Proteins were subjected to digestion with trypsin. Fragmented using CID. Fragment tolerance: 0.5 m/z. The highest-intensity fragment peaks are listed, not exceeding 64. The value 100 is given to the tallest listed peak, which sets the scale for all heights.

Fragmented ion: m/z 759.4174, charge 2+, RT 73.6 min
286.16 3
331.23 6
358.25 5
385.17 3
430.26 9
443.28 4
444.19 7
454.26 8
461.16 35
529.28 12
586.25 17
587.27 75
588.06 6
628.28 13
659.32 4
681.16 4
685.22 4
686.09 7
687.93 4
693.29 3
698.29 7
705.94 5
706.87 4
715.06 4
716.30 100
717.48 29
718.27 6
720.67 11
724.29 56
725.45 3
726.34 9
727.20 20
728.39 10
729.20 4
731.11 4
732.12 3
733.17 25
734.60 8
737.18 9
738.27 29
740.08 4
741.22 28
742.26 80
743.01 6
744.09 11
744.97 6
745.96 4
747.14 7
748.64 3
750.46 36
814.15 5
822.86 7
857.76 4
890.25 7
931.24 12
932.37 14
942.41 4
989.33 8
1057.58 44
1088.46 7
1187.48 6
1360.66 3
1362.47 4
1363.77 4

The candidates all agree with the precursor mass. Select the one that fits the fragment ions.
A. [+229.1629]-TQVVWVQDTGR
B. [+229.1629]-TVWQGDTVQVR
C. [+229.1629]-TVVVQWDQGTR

It is C, [+229.1629]-TVVVQWDQGTR. Matched fragment ions of the b and y series: 3 for A, 6 for B and 11 for C.

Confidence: 99%
Assignments: 461.16 [y4+], 989.33 [y8+], 1088.46 [y9+], 1187.48 [y10+], 331.23 [b1+], 430.26 [b2+], 529.28 [b3+], 628.28 [b4+], 942.41 [b6+], 1057.58 [b7+], 444.19 [y4-NH3+], 738.27 [b5-H2O+], 750.46 [precursor-H2O++]